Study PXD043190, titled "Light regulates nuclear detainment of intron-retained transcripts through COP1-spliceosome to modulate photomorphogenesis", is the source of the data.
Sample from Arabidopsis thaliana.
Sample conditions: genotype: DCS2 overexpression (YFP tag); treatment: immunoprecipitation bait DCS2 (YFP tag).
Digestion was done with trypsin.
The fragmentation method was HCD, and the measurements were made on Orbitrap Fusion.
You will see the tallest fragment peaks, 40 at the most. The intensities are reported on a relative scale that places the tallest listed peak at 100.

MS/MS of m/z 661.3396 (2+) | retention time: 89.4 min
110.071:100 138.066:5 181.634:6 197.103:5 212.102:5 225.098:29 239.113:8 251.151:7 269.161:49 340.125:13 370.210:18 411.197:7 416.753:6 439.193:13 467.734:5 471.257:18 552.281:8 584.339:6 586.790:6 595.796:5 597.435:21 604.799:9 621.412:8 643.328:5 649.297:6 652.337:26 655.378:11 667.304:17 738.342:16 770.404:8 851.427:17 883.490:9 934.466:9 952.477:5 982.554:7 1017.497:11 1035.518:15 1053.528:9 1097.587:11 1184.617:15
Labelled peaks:
110.07,imm H
197.10,a2
225.10,b2
239.11,internal TH
251.15,y2-18
269.16,y2
340.13,b3
370.21,y3
411.20,a4
439.19,b4
467.73,b9-18^2
471.26,y4
552.28,b5
584.34,y5
586.79,b11-18^2
595.80,b11^2
649.30,b6-18
652.34,precursor-18^2
655.38,y6
667.30,b6
738.34,b7
770.40,y7
851.43,b8
883.49,y8
934.47,b9-18
952.48,b9
982.55,y9
1035.52,b10-18
1053.53,b10
1097.59,y10
1184.62,y11
Suggested sequence: HSDVLDAITTHL - very strong, 99%
PTMs: none; Molecular formula: C57H92N16O20; Calculated mass: 1320.6674 Da; Explained intensity: 87%; Backbone bonds with an ion: 11 of 11; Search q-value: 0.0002; Observed mass: 1320.665 Da; Termini: one end was not made by the enzyme; Residues whose order the peaks leave open: none